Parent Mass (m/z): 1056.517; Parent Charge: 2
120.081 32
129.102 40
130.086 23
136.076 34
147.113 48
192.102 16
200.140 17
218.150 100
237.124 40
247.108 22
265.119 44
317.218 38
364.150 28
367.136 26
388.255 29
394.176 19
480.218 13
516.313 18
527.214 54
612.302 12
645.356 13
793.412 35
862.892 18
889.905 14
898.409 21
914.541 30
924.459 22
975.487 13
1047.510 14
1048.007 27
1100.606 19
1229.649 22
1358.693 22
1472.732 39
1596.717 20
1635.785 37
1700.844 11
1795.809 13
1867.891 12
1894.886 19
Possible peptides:
1) YTFDLNEEADRIEQAVAK | firm, 99%
Formula: C92H142N24O33; Calculated monoisotopic mass: 2111.0171 Da; Protein: 3-isopropylmalate dehydrogenase (leuB, A0A857DKW9); Position in protein: 303-320; Protein's organism: Dehalobacter restrictus; Observed mass: 2111.019 Da
Interpreted peaks: 218.150: y2; 527.214: b4; 147.113: y1; 265.119: b2; 129.102: y1-H2O; 237.124: a2; 1472.732: y13; 317.218: y3; 793.412: y14(2+); 136.076: imm(Y); 120.081: imm(F); 914.541: y8; 388.255: y4; 364.150: internal-TFD; 1048.007: precursor-NH3(2+); 130.086: y1-NH3; 1358.693: y12; 924.459: y16(2+); 247.108: b2-H2O; 1229.649: y11; 898.409: b15(2+); 1596.717: b13; 1100.606: y10; 394.176: b3-H2O; 1894.886: b16; 516.313: y5; 862.892: b14(2+); 200.140: y2-H2O; 1047.510: precursor-H2O(2+); 889.905: b15-NH3(2+); 645.356: y6; 1795.809: b15; 1700.844: y15

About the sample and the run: Sample from Dehalobacter restrictus. For digestion, trypsin was used. Spectra were acquired by HCD fragmentation; the instrument was Orbitrap Exploris 480.